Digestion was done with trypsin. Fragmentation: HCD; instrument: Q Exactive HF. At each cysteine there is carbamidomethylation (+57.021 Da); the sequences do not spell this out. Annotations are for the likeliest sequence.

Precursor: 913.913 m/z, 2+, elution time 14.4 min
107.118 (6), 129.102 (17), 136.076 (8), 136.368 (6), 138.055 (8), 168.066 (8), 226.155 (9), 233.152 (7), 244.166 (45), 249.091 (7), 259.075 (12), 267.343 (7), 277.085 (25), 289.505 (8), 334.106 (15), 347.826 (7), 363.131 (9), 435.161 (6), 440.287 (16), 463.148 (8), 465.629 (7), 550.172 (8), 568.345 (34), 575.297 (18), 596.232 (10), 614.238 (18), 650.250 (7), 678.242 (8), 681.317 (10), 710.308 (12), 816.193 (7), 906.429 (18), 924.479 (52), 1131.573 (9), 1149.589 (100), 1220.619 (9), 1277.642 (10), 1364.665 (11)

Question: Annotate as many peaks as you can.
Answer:
244.166	y2 +PK
440.287	y4 +PV
568.345	y6 +GA
924.479	y10
1149.589	y13 +PGA
575.297	y13++
1220.619	y14 +A
1277.642	y15 +G
1364.665	y16 +S
277.085	b2 +M(+15.99)E
334.106	b3 +G
463.148	b4 +E
550.172	b5 +S
678.242	b7 +GA
129.102	y1-H2O
226.155	y2-H2O
1131.573	y13-H2O
259.075	b2-H2O
614.238	b7-CH4SO
249.091	a2

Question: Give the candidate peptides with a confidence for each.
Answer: M(+15.99)EGESGAPGAPSGN(+0.98)GAPVPK 95%

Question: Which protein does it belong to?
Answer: Heterogeneous nuclear ribonucleoprotein M (PAL_GLEAN10002096, L5KC42), residues 18 to 37.

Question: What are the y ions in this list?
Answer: y2, y4, y6, y10, y13, y14, y15 and y16.

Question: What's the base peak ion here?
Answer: m/z 1149.589 = y13; the last 13 residues (PGAPSGNGAPVPK), charge 1+.